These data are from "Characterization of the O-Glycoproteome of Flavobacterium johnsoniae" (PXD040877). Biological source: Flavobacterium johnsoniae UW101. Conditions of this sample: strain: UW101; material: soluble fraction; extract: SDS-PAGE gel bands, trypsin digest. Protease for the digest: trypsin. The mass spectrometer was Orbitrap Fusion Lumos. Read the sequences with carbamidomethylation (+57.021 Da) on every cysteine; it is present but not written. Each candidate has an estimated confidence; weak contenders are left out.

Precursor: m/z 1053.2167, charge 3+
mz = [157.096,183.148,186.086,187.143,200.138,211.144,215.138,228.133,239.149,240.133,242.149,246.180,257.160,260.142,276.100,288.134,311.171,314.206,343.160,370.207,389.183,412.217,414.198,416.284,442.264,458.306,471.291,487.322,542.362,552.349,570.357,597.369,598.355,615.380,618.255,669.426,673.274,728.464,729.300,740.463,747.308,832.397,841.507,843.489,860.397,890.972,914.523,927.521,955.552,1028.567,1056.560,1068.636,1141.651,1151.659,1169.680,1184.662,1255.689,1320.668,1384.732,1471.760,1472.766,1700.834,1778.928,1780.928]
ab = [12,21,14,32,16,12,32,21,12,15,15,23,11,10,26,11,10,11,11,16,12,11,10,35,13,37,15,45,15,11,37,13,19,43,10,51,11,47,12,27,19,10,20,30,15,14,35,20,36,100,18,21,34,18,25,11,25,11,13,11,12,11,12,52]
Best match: not identified